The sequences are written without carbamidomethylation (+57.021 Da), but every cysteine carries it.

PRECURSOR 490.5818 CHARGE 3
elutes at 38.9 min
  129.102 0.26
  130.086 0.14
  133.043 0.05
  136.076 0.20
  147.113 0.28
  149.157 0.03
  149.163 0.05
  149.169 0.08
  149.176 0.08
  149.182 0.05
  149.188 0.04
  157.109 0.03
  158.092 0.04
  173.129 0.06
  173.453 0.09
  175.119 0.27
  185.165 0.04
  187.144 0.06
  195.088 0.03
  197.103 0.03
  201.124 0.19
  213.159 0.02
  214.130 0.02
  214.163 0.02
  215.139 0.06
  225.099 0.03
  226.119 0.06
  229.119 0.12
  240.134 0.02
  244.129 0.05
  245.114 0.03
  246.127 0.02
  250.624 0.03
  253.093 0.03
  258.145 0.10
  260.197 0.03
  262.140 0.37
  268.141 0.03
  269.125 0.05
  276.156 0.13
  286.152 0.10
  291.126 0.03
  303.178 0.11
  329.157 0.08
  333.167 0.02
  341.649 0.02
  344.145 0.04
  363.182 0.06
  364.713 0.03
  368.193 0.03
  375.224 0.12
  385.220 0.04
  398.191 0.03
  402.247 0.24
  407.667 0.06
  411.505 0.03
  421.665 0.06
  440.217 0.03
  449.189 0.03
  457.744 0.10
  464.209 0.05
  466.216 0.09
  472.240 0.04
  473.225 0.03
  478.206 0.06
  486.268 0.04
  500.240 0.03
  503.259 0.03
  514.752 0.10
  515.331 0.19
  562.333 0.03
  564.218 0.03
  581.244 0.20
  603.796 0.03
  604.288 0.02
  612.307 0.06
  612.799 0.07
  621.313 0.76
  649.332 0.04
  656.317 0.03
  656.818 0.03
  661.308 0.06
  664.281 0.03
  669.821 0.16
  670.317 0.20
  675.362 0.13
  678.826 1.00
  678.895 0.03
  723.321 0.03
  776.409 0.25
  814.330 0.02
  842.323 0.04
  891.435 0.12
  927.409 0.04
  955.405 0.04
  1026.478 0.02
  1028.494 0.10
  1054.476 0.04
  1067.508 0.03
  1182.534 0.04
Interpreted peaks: 678.826 -> y11(2+); 621.313 -> y10(2+); 175.119 -> y1; 776.409 -> y6; 402.247 -> y3; 670.317 -> y11-NH3(2+); 515.331 -> y4; 201.124 -> a2; 669.821 -> y11-H2O(2+); 675.362 -> y5; 891.435 -> y7; 229.119 -> b2; 303.178 -> y2; 258.145 -> a3; 1028.494 -> y8; 514.752 -> y8(2+); 286.152 -> y2-NH3; 466.216 -> internal N[+0.9840]GRH; 329.157 -> internal N[+0.9840]GR; 612.799 -> y10-NH3(2+); 478.206 -> b8(2+); 612.307 -> y10-H2O(2+); 133.043 -> C(cam) immonium; 185.165 -> internal IV-CO; 955.405 -> b8; 158.092 -> y1-NH3; 385.220 -> y3-NH3; 927.409 -> a8; 253.093 -> internal HD; 157.109 -> y1-H2O; 225.099 -> internal HD-CO; 398.191 -> b7(2+); 213.159 -> internal IV; 214.130 -> internal GR
Peptide: IN[+0.9840]GRHDTCIVQR (99%)
Theoretical neutral mass: 1468.7205 Da
Precursor error: +2.1 ppm
Share of listed intensity explained: 55%
Bond coverage: 10 of 11
From protein: Chorismate synthase (aroC, D5REH4)
Protein positions: 328-339
Neutral mass: 1468.724 Da
Residues the ladder does not order: G3-R4

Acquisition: Source species: Fusobacterium nucleatum subsp. nucleatum ATCC 23726. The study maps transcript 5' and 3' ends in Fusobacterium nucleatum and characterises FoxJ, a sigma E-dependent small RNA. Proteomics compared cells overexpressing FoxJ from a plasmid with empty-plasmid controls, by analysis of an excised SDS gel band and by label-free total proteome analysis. Experimental condition: strain: ATCC 23726; material: cells; genome: NZ_CP028109.1. enzyme=trypsin. Acquisition details: instrument Orbitrap Fusion, fragmentation HCD.